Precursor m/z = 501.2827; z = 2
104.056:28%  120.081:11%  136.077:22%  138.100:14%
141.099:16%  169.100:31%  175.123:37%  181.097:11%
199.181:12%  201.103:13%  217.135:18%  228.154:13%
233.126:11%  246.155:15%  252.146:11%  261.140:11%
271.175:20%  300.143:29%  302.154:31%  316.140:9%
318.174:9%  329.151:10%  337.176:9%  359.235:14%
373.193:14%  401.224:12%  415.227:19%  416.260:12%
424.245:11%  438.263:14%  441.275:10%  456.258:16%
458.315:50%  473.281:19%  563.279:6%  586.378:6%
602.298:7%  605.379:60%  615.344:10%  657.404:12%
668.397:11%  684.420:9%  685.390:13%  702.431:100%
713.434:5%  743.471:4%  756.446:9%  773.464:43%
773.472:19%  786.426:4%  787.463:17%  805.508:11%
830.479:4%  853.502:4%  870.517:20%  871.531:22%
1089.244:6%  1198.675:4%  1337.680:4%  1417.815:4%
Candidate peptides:
- MPAPFGLIR	0.99
Elemental formula: C47H76N12O10S
Calculated mass: 1000.5528 Da
Mass error: -2.0 ppm
Share of listed intensity explained: 38%
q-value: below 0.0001
Neutral mass: 1000.551 Da
Order taken from the database: G6-R9
Assigned peaks:
104.056:28% [n/a]  120.081:11% [F immonium]  136.077:22% [n/a]  138.100:14% [n/a]
141.099:16% [n/a]  169.100:31% [n/a]  175.123:37% [n/a]  181.097:11% [n/a]
199.181:12% [n/a]  201.103:13% [a2]  217.135:18% [n/a]  228.154:13% [n/a]
233.126:11% [n/a]  246.155:15% [n/a]  252.146:11% [n/a]  261.140:11% [n/a]
271.175:20% [y2-NH3]  300.143:29% [b3]  302.154:31% [n/a]  316.140:9% [n/a]
318.174:9% [n/a]  329.151:10% [n/a]  337.176:9% [n/a]  359.235:14% [n/a]
373.193:14% [n/a]  401.224:12% [n/a]  415.227:19% [n/a]  416.260:12% [n/a]
424.245:11% [n/a]  438.263:14% [n/a]  441.275:10% [y4-NH3]  456.258:16% [n/a]
458.315:50% [y4]  473.281:19% [n/a]  563.279:6% [n/a]  586.378:6% [n/a]
602.298:7% [n/a]  605.379:60% [y5]  615.344:10% [n/a]  657.404:12% [n/a]
668.397:11% [n/a]  684.420:9% [n/a]  685.390:13% [y6-NH3]  702.431:100% [y6]
713.434:5% [n/a]  743.471:4% [n/a]  756.446:9% [y7-NH3]  773.464:43% [y7]
773.472:19% [n/a]  786.426:4% [n/a]  787.463:17% [n/a]  805.508:11% [n/a]
830.479:4% [n/a]  853.502:4% [y8-NH3]  870.517:20% [y8]  871.531:22% [n/a]
1089.244:6% [n/a]  1198.675:4% [n/a]  1337.680:4% [n/a]  1417.815:4% [n/a]

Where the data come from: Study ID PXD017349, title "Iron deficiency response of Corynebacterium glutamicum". The sample originates from Corynebacterium glutamicum ATCC 13032. Digest: trypsin. MS used: TripleTOF 6600.